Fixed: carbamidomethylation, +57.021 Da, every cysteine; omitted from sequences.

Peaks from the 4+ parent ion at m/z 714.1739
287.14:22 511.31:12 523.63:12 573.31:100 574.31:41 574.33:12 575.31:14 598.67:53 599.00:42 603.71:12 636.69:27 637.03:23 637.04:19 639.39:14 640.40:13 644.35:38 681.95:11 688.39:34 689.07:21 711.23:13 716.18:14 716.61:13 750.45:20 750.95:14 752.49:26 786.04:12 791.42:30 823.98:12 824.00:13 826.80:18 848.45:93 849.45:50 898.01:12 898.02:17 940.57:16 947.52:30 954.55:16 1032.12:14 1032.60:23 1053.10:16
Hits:
- KLAVNLIPFPRLHFFLVGFAPLTSR (firm, 99%)
Modified residues: none; Molecular formula: C140H217N35O29; Monoisotopic mass: 2852.6581 Da; Mass error: +2.9 ppm; Bond coverage: 11 of 24; Precursor neutral mass: 2852.666 Da
Annotated peaks: y5+ (573.31), y8+ (848.45), b15+++ (598.67), y5+ M+1 (574.31), y6+ (644.35), b18+++ (688.39), y9+ (947.52), y7+ (791.42), b16+++ (636.69), b7+ (752.49), b18++ (1032.60), y5++ (287.14), b13++ (750.45), b15++ (898.02), b16++ (954.55), b6+ (639.39), b14++ (824.00), b12++ (681.95)

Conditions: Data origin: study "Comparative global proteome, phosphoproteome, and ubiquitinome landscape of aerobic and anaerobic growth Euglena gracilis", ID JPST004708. The sample material stems from Euglena gracilis. The sample: strain: NIES-48; material: cells; treatment: anaerobic (sealed, dark, no shaking, 2 days); medium: nitrogen-free modified Cramer-Myers medium pH 3.5; extract: K-epsilon-GG ubiquitin remnant peptide enrichment; method: timsTOF HT, 60 min gradient, DDA. Enzyme: trypsin. Fragment m/z values are accurate only to about 0.5.